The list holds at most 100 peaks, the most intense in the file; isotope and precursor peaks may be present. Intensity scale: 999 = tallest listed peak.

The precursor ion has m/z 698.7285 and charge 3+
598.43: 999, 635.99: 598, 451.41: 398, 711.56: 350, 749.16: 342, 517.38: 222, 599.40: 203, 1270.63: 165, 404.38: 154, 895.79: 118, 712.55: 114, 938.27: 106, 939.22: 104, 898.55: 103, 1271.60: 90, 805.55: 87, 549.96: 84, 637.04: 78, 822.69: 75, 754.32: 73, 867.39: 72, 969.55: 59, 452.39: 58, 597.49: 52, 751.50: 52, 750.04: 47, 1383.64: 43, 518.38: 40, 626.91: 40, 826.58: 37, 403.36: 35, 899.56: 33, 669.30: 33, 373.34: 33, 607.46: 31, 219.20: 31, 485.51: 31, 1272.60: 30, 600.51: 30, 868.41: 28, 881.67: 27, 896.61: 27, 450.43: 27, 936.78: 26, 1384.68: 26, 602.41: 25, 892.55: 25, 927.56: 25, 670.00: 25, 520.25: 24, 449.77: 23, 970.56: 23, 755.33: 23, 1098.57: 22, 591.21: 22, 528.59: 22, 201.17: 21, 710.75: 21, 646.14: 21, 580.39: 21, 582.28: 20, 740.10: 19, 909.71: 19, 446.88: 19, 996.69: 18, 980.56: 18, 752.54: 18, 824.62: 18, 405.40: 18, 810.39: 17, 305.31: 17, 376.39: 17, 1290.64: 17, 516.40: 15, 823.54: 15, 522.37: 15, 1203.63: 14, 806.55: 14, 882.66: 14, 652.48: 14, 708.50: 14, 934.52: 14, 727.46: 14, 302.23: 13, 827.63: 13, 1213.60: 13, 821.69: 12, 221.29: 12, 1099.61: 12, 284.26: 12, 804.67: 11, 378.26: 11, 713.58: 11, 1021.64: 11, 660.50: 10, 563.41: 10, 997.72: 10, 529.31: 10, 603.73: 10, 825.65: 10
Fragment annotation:
mz,ion
451.41,y1 +K(+304.21)
598.43,y2 +F
711.56,y3 +L
881.67,y5 +GL
996.69,y6 +D
404.38,b1 +(+304.21)-V
517.38,b2 +I
751.50,b4 +YA
898.55,b5 +M(+15.99)
969.55,b6 +A
485.51,b6++
1098.57,b7 +E
549.96,b7++
1213.60,b8 +D
607.46,b8++
1270.63,b9 +G
635.99,b9++
1383.64,b10 +L
749.16,b11++ +L
822.69,b12++ +F
580.39,y2-H2O
626.91,b9-H2O++
405.40,b1 iso1
452.39,y1 iso1
518.38,b2 iso1
599.40,y2 iso1
712.55,y3 iso1
752.54,b4 iso1
882.66,y5 iso1
899.56,b5 iso1
970.56,b6 iso1
997.72,y6 iso1
1099.61,b7 iso1
1271.60,b9 iso1
1384.68,b10 iso1
Match: (+304.21)-VIYAM(+15.99)AEDGLLFK(+304.21) (confidence 99%)
Modifications: an iTRAQ 8-plex tag on the N-terminus, oxidation on M5 and an iTRAQ 8-plex tag on K13 | Precursor mass error: -2.6 ppm | Share of listed intensity explained: 71% | Bonds covered: 11 of 12 | Measured neutral mass: 2093.164 Da

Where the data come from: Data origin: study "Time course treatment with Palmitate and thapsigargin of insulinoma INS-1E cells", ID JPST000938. organism=Rattus rattus. Proteolytic enzyme: trypsin. Note that the data were acquired on LTQ Orbitrap Velos with CID fragmentation. Fragment m/z values are accurate only to about 0.5.